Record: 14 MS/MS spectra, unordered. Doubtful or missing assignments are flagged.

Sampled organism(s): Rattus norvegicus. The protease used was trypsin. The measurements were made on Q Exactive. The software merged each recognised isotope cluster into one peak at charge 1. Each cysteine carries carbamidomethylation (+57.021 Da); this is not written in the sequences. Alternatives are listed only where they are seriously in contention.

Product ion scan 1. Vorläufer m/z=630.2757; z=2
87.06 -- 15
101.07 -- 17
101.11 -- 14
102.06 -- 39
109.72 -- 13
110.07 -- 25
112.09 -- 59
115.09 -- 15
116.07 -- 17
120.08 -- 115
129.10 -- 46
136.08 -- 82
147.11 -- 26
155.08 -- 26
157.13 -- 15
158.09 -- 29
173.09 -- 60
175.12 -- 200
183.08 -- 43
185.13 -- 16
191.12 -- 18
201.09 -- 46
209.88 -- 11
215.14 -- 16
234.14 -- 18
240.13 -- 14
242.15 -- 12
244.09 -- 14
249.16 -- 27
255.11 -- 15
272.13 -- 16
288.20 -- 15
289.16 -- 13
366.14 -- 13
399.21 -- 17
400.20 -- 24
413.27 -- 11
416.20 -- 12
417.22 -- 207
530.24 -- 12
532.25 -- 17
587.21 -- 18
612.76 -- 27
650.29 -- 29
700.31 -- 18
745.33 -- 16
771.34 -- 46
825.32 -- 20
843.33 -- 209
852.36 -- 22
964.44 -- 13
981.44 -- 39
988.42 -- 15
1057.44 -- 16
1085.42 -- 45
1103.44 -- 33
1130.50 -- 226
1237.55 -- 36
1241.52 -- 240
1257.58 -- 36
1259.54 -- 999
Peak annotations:
y1 175.12
y2 289.16
y3 417.22
y8^2 530.24
y9 1130.50
b2 201.09
b7 843.33
b9 1085.42
y1-NH3 158.09
y2-NH3 272.13
y3-H2O 399.21
y3-NH3 400.20
y5-NH3 650.29
b2-H2O 183.08
b7-H2O 825.32
a1 102.06
a2 173.09
a9 1057.44
precursor 1259.54
imm N 87.06
imm Q 101.07
imm R-NH3 112.09
imm F 120.08
Call: EAFNMIDQNR, carrying a sodium ion in place of a proton (+21.982 Da) at an undetermined site
Posterior probability: 90%

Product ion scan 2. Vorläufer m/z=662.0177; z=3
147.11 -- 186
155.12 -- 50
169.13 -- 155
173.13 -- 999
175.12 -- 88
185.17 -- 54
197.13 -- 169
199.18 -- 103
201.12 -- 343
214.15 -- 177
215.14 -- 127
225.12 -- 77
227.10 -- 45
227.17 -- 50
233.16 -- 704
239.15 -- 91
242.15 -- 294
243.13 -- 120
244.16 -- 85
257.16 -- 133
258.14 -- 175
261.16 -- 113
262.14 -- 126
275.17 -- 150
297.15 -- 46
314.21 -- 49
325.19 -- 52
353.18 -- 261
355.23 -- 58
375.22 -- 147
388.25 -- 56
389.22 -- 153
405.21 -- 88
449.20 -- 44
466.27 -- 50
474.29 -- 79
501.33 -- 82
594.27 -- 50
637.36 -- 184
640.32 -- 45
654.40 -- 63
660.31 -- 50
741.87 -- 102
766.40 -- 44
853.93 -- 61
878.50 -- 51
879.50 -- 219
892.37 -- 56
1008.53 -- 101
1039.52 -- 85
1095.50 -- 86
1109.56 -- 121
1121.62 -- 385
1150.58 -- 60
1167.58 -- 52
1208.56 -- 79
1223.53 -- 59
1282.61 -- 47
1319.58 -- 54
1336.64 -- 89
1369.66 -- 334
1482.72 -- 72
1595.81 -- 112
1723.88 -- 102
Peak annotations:
y1 147.11
y2 275.17
y3 388.25
y4 501.33
y9 1039.52
y10 1167.58
y11 1282.61
y12 1369.66
y13 1482.72
y13^2 741.87
y14 1595.81
y15 1723.88
b2 261.16
b3 389.22
y2-H2O 257.16
y2-NH3 258.14
y10-NH3 1150.58
y15-NH3^2 853.93
a2 233.16
int. LLS 314.21
int. IQL 355.23
Call: FIQLLSDQSDQSVLIQK with a sodium ion in place of a proton (+21.982 Da); the site is not settled
Posterior probability: 90%

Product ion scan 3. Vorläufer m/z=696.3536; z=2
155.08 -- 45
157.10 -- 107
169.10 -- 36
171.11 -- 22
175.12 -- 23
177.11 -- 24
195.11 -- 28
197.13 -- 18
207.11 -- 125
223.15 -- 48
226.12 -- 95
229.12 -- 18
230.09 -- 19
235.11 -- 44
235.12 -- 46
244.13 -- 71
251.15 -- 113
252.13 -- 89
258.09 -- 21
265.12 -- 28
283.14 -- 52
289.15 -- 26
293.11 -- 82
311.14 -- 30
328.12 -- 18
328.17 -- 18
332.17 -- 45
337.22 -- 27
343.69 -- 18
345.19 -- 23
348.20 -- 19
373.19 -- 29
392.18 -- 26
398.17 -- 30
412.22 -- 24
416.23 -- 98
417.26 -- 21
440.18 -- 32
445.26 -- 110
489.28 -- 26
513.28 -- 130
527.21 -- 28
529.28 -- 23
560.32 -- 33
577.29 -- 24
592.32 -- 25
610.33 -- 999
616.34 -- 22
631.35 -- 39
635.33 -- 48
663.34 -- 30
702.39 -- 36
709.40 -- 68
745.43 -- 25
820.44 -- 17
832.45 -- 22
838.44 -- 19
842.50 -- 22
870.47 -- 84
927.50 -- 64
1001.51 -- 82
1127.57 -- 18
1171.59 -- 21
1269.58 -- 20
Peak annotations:
y3 416.23
y4 513.28
y5 610.33
y6 709.40
y7 838.44
y8 1001.51
b2 157.10
b3 244.13
y7-H2O 820.44
b3-H2O 226.12
b4-H2O 373.19
int. PP 195.11
int. VP 197.13
int. SF-CO 207.11
int. HL-CO 223.15
int. EV 229.12
int. SF 235.11
int. PH 235.12
int. HL 251.15
int. YE-CO 265.12
int. FY-CO 283.14
int. YE 293.11
int. FY 311.14
int. PPH 332.17
int. PHL 348.20
int. YEV 392.18
int. SFY 398.17
int. FYE 440.18
int. PPHL 445.26
int. SFYE 527.21
Call: GVSFYEVPPHLF
Posterior probability: 99%
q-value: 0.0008
From protein: Unconventional myosin-Ic (Myo1c, Q63355)
Protein positions: 87-98
Taxon: Rattus norvegicus
Order not shown by the fragments: G1-V2, H10-F12

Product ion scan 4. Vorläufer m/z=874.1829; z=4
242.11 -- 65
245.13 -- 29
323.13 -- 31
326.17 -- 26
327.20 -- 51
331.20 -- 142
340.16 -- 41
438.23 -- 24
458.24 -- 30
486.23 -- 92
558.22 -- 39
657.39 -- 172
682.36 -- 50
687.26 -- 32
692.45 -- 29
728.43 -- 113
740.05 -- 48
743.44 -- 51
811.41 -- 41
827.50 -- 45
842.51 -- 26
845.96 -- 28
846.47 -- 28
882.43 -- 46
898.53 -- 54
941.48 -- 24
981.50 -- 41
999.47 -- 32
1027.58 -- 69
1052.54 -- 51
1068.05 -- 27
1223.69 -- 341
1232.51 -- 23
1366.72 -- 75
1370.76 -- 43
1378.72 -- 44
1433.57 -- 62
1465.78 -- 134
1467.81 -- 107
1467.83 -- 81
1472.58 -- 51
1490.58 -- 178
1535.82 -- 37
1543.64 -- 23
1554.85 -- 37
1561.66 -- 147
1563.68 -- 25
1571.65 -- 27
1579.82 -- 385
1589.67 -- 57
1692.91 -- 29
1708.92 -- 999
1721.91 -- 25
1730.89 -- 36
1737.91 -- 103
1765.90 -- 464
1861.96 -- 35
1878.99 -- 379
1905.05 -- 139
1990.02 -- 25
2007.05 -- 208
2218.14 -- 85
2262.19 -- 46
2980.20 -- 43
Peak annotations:
y3 331.20
y6 657.39
y7 728.43
y8 827.50
y9 898.53
y10 1027.58
y12 1223.69
y13 1370.76
y14 1467.83
y15 1554.85
y17 1708.92
y19 1905.05
b12 1433.57
b13 1490.58
b14 1589.67
y17-H2O^2 845.96
b5-H2O 558.22
b6-H2O 687.26
b13-H2O 1472.58
b14-H2O 1571.65
a14 1561.66
int. PGS 242.11
int. PF 245.13
int. PVE 326.17
int. PTK 327.20
int. PVPGS 438.23
int. PGSPF 486.23
Call: EEGPYEVEVTYDGVPVPGSPFPVEAVAPTKPSK, carrying a sodium ion in place of a proton (+21.982 Da) at an undetermined site
Posterior probability: 40%

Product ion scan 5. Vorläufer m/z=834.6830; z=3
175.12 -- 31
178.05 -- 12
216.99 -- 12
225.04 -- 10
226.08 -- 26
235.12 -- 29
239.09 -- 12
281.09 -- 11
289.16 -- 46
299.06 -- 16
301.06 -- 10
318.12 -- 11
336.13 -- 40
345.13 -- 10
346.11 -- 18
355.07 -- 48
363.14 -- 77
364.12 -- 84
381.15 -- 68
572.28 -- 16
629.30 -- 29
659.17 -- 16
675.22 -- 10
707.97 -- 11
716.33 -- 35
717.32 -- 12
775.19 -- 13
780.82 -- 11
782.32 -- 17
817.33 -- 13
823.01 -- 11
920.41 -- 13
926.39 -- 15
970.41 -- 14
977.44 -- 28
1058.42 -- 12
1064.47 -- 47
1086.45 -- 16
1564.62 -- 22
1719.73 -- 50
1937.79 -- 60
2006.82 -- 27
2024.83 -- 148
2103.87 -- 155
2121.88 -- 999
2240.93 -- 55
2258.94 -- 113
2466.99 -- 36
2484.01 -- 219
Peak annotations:
y1 175.12
y2 289.16
y5 572.28
y6 629.30
y7 716.33
y9 920.41
y10 977.44
y11 1064.47
y15^2 782.32
y17 1719.73
y19 1937.79
y20 2024.83
y21 2121.88
y21^3 707.97
y22 2258.94
b3 381.15
y20-H2O 2006.82
y21-H2O 2103.87
y22-H2O 2240.93
b2-H2O 226.08
b3-H2O 363.14
b3-NH3 364.12
int. HP 235.12
Call: QDHPSSMGVYGQESGGFSGPGENR with a sodium ion in place of a proton (+21.982 Da); the site is not settled
Posterior probability: 90%
From protein: EWS RNA-binding protein 1 (Ewsr1, A0A140UHY3)
Protein positions: 275-298
Taxon: Rattus norvegicus

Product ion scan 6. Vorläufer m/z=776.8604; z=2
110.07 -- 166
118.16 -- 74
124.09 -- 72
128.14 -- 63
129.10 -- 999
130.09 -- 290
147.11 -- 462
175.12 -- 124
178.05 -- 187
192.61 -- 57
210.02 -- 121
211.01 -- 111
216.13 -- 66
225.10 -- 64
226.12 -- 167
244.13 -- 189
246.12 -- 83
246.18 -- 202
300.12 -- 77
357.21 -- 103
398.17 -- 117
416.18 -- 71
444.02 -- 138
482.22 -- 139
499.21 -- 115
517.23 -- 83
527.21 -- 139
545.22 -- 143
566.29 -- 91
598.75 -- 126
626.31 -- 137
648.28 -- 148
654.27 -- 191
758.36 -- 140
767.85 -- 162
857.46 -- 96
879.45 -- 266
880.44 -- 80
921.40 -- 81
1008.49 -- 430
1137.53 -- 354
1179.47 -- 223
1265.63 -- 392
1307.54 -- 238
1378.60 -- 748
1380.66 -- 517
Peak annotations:
y1 147.11
y2 246.18
y5 626.31
y8 879.45
y9 1008.49
y10 1137.53
y11 1265.63
y12 1380.66
b4 416.18
b5 545.22
b11 1179.47
b12 1307.54
b12^2 654.27
y1-H2O 129.10
y1-NH3 130.09
y3-NH3 357.21
b4-H2O 398.17
b5-H2O 527.21
precursor-H2O^2 767.85
int. DK-CO 216.13
int. DK 244.13
Call: GDDKEEGPVTEQVK with a sodium ion in place of a proton (+21.982 Da) (unlocalised)
Posterior probability: 90%

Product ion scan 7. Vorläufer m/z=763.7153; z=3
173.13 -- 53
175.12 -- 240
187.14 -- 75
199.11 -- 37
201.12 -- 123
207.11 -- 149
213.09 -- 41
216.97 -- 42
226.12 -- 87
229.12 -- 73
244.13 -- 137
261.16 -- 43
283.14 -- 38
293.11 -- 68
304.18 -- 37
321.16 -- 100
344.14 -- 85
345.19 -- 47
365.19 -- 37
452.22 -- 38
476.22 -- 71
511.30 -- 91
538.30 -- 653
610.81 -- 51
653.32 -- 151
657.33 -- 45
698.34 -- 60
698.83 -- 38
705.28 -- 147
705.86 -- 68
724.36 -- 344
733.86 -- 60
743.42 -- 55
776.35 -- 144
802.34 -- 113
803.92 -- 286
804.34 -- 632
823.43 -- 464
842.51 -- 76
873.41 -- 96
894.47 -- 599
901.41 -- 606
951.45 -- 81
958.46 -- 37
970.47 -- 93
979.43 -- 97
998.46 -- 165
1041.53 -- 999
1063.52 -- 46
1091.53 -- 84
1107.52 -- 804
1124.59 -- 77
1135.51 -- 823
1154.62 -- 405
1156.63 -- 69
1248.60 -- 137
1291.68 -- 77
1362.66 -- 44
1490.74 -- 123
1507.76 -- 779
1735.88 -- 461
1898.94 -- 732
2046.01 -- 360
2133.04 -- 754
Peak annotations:
y1 175.12
y4 538.30
y5 653.32
y6 724.36
y7 823.43
y8 894.47
y9 1041.53
y10 1154.62
y11 1291.68
y15 1735.88
y16 1898.94
y17 2046.01
y18 2133.04
b3 244.13
b6 705.28
b8 901.41
b9 998.46
b10 1135.51
b11 1248.60
b12^2 698.34
b13^2 733.86
y2-NH3 321.16
b3-H2O 226.12
a8 873.41
a10 1107.52
int. TV-CO 173.13
int. TV 201.12
int. LF 261.16
Call: GVSFYEVPPHLFAVADTVYR with a sodium ion in place of a proton (+21.982 Da) (unlocalised)
Posterior probability: 90%
From protein: Unconventional myosin-Ic (Myo1c, Q63355)
Protein positions: 87-106
Taxon: Rattus norvegicus

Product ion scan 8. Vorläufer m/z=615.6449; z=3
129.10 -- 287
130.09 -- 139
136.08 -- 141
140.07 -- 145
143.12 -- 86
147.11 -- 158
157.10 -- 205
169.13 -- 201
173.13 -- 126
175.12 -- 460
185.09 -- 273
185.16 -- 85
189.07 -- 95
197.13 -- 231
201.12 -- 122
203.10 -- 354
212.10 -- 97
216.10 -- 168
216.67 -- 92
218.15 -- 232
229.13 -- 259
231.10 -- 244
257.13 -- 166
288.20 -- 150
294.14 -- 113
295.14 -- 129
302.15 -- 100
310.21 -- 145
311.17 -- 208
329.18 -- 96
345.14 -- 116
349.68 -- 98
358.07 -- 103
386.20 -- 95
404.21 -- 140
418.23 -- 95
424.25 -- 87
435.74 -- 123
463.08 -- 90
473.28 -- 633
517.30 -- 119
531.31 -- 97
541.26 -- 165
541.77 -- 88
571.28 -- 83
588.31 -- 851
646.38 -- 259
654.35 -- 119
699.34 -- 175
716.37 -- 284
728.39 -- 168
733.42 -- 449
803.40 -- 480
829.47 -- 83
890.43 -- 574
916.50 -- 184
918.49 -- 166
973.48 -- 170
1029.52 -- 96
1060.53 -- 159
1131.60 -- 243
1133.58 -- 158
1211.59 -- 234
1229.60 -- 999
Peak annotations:
y1 175.12
y2 288.20
y4 473.28
y5 588.31
y6 716.37
y7 803.40
y8 890.43
y10 1060.53
b2 231.10
b3 345.14
b5 541.26
b6 654.35
y5-NH3 571.28
y6-NH3 699.34
a2 203.10
int. IMG 302.15
int. PVI 310.21
int. NPV 311.17
int. NPVI 424.25
Call: TENPVIMGLSSQN[Deamidated]GQLR
Posterior probability: 99%
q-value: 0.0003
From protein: Probable ATP-dependent RNA helicase DDX6 (Ddx6, D3ZD73)
Protein positions: 6-22
Taxon: Rattus norvegicus
Order not shown by the fragments: T1-E2, P4-V5, G8-L9, G14-Q15

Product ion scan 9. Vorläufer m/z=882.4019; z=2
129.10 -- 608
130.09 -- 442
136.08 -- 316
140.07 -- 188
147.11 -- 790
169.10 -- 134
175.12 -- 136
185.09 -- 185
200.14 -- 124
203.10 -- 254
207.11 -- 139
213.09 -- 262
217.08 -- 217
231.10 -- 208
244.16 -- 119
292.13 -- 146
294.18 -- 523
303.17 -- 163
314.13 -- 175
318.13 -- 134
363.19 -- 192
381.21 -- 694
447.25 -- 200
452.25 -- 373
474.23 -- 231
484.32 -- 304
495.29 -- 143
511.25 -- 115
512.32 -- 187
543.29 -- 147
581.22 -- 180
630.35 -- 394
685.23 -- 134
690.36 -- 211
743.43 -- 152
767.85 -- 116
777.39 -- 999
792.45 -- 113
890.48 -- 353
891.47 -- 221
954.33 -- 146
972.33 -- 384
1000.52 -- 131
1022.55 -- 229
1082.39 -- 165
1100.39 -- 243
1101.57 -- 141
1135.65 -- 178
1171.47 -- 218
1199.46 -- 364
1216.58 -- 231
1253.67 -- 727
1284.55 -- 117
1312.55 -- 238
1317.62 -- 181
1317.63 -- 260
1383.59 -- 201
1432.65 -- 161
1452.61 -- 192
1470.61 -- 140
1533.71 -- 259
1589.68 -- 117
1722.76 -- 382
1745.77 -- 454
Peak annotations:
y1 147.11
y2 294.18
y3 381.21
y4 452.25
y7 792.45
y9 1000.52
y11 1216.58
y12 1317.63
y13 1432.65
y14 1533.71
b2 231.10
b9 972.33
b10 1100.39
b11 1199.46
b12 1312.55
b13 1383.59
b14 1470.61
y1-H2O 129.10
y1-NH3 130.09
b2-H2O 213.09
b3-H2O 314.13
b9-H2O 954.33
b10-H2O 1082.39
b14-H2O 1452.61
a2 203.10
a11 1171.47
a12 1284.55
int. TD 217.08
Call: ETTDTDTADQVIASFK, carrying a sodium ion in place of a proton (+21.982 Da) at an undetermined site
Posterior probability: 90%

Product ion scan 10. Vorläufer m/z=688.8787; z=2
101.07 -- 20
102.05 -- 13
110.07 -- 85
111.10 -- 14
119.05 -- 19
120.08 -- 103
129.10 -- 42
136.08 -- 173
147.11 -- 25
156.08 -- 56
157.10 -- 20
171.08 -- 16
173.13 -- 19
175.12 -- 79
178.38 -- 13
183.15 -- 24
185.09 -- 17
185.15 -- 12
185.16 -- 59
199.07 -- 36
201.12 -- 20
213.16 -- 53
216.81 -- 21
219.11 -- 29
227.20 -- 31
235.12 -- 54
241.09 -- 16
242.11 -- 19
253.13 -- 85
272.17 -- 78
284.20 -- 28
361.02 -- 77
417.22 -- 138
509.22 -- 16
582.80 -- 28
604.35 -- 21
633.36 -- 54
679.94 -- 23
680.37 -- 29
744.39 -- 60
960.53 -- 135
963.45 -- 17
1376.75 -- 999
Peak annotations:
y1 175.12
y3 417.22
y6 744.39
y10^2 582.80
b2 213.16
b3 284.20
b6 633.36
b9 960.53
y8-NH3 963.45
a2 185.16
precursor-NH3^2 680.37
precursor 1376.75
imm Q 101.07
Call: LVAIVDVIDQNR with a sodium ion in place of a proton (+21.982 Da) (unlocalised)
Posterior probability: 40%

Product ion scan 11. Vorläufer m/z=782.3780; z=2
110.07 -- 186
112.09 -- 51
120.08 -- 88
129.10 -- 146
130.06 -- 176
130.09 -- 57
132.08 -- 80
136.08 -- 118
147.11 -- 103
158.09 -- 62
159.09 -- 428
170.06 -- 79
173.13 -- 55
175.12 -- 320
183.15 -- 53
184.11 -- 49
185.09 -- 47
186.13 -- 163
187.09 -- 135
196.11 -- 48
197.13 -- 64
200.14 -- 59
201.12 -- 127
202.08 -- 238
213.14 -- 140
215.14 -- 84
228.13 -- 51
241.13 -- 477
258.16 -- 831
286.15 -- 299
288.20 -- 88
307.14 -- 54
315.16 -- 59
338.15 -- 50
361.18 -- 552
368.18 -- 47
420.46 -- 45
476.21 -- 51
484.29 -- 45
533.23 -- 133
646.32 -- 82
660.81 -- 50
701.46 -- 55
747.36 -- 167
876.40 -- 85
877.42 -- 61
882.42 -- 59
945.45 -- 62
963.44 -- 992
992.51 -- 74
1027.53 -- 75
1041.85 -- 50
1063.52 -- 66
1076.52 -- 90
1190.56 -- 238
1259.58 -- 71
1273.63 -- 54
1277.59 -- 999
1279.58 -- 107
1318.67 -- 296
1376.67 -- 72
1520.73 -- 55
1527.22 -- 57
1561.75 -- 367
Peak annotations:
y1 175.12
y3 361.18
y4 476.21
y5 533.23
y6 646.32
y7 747.36
y8 876.40
y9 963.44
y10 1076.52
y11 1190.56
y12 1277.59
y13 1376.67
b2 286.15
b12 1259.58
y1-NH3 158.09
a2 258.16
int. IS-CO 173.13
int. TL-H2O 197.13
int. NI-CO 200.14
int. IS 201.12
int. SN 202.08
int. TL 215.14
int. NI 228.13
int. SNI 315.16
imm R-NH3 112.09
imm W 159.09
Call: WVSNISETLGDGER picked at isotope +1
Posterior probability: 99%
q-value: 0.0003
From protein: Dystonin (Dst, A0A8I5ZQD4)
Protein positions: 1629-1642
Taxon: Rattus norvegicus
Order not shown by the fragments: none

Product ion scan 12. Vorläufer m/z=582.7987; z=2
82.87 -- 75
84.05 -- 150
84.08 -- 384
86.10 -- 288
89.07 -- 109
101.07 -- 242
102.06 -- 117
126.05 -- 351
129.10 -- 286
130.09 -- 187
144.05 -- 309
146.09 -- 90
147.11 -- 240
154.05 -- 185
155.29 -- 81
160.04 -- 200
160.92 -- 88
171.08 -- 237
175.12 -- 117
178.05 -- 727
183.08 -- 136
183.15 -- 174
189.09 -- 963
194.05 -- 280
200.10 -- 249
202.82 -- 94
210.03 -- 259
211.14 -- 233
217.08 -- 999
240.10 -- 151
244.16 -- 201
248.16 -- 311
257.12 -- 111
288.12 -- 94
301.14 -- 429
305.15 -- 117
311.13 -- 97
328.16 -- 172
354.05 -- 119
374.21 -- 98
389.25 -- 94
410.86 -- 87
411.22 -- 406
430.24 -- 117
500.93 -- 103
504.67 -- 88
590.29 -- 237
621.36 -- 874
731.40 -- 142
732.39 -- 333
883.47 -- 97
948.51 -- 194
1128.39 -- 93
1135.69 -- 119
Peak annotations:
y1 147.11
y2 248.16
y3 411.22
y5 621.36
y8 948.51
b2 217.08
b3 288.12
y1-H2O 129.10
y1-NH3 130.09
y6-H2O 731.40
y6-NH3 732.39
y7-H2O^2 430.24
a2 189.09
int. PI-CO 183.15
int. AQ 200.10
int. PI 211.14
int. QQ 257.12
int. AQQ 328.16
imm E-H2O 84.05
imm K-NH3 84.08
imm L/I 86.10
imm Q 101.07
imm E 102.06
Call: SEAQQPIYTK
Posterior probability: 99%
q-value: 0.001
From protein: LIM domain and actin-binding protein 1 (Lima1, F1LR10)
Protein positions: 348-357
Taxon: Rattus norvegicus
Order not shown by the fragments: S1-E2, P6-I7

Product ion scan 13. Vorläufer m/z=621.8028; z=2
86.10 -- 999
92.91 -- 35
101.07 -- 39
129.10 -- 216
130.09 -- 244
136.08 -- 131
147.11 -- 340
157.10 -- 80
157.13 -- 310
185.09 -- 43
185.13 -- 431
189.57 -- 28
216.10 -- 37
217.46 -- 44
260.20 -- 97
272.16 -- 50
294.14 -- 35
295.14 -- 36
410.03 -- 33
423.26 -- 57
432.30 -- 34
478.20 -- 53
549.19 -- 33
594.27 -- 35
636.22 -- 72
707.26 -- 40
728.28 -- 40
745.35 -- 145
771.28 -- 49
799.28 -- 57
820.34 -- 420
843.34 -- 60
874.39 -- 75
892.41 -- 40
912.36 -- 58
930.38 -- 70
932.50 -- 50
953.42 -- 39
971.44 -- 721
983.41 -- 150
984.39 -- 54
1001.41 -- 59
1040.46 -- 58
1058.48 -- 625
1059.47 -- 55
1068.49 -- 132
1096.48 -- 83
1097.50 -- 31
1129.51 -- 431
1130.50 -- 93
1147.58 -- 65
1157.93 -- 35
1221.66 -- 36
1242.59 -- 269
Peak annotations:
y1 147.11
y2 260.20
y3 423.26
y6 745.35
y7 874.39
y8 971.44
y9 1058.48
y10 1129.51
b2 185.13
b3 272.16
b8 820.34
b9 983.41
y1-H2O 129.10
y1-NH3 130.09
y9-H2O 1040.46
a2 157.13
precursor 1242.59
int. SP-CO 157.10
int. SP 185.09
int. PEGQD[Cation:Na] 549.19
imm L/I 86.10
imm Q 101.07
imm Y 136.08
Call: IASPEGQDYLK with a sodium ion in place of a proton (+21.982 Da); the site is not settled
Posterior probability: 90%
From protein: RNA-splicing ligase RtcB homolog (Rtcb, Q6AYT3)
Protein positions: 298-308
Taxon: Rattus norvegicus

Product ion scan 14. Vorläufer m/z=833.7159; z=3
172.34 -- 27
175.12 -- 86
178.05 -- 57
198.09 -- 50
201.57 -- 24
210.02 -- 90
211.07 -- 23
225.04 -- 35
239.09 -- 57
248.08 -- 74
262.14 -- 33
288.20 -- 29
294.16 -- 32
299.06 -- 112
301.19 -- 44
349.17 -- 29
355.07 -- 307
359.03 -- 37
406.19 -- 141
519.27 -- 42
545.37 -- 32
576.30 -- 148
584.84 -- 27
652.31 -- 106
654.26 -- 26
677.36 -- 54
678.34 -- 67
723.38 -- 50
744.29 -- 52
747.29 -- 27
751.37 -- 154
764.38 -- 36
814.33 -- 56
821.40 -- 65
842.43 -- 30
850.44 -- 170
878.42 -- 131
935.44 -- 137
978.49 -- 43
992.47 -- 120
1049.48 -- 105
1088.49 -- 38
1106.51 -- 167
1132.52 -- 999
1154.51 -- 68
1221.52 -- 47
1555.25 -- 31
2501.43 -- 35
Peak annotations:
y2 262.14
y3 349.17
y4 406.19
y5 519.27
y6 576.30
y7 677.36
y8 764.38
y9 821.40
y10 878.42
y11 935.44
y12 992.47
y13 1049.48
y14 1106.51
y15 1221.52
b7 652.31
b8 751.37
b9 850.44
b10 978.49
y14-H2O 1088.49
b3-H2O 198.09
a8 723.38
int. GHV 294.16
Call: ASGIEGHVVQEGNN[Deamidated]GGGGGGSTGLGSDK
Posterior probability: 85%
From protein: Coiled-coil domain-containing protein 80 (Ccdc80, Q6QD51)
Protein positions: 283-310
Taxon: Rattus norvegicus
Order not shown by the fragments: A1-H7, E11-N13, D27-K28